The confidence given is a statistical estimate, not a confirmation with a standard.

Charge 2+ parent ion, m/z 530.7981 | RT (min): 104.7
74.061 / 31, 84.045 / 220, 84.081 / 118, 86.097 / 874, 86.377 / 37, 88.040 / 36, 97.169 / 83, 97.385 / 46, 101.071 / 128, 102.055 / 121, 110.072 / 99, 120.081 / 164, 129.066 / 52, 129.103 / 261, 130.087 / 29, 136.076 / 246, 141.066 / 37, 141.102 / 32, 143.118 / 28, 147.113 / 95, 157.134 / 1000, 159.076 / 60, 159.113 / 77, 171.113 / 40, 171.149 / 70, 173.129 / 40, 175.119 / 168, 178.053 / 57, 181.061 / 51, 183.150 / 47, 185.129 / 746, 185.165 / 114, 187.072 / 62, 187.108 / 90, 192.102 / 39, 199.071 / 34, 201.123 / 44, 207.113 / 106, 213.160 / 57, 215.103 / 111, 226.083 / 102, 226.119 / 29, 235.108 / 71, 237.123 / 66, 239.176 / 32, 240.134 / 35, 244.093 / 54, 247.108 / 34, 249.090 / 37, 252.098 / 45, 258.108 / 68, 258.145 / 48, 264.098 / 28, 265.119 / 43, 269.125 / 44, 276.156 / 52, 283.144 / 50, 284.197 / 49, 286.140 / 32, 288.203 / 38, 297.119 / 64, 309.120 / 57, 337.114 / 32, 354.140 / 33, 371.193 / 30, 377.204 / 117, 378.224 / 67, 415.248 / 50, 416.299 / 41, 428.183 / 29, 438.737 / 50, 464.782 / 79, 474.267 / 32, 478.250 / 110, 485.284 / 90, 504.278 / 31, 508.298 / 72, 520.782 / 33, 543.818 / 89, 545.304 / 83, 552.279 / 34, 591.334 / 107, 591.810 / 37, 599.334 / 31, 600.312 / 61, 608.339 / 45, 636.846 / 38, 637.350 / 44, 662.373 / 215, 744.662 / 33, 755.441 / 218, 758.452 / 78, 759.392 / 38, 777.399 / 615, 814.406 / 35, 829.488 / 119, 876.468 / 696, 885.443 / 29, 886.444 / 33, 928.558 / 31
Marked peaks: 147.113 y1+ +K; 276.156 y2+ +E; 377.204 y3+ +T; 478.250 y4+ +T; 591.334 y5+ +L; 662.373 y6+ +A; 777.399 y7+ +D; 876.468 y8+ +V; 438.737 y8++; 185.129 b2+ +AL; 284.197 b3+ +V; 129.103 y1-H2O+; 130.087 y1-NH3+; 258.145 y2-H2O+; 759.392 y7-H2O+; 157.134 a2+; 159.076 int. DA-CO; 185.165 int. LV-CO; 187.072 int. DA; 187.108 int. VD-CO; 213.160 int. LV; 215.103 int. VD; 286.140 int. VDA; 74.061 imm T; 84.045 imm E-H2O; 84.081 imm K-NH3; 86.097 imm L/I; 88.040 imm D; 102.055 imm E
Proposed sequence: ALVDALTTEK, probability 99%
PTMs: none
Chemical formula: C46H81N11O17
Calculated monoisotopic mass: 1059.5812 Da
Precursor error: +0.4 ppm
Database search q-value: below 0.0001
Taxon: Drosophila melanogaster
Stretches of unproven order: A1-L2

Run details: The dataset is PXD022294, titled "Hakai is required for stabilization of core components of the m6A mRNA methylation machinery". Origin (species): Drosophila melanogaster. Recorded for this sample: strain: S2R+; material: cells; genotype: control knockdown (lacZ dsRNA). Enzyme used for proteolysis: trypsin. Instrument: Q Exactive Plus, HCD.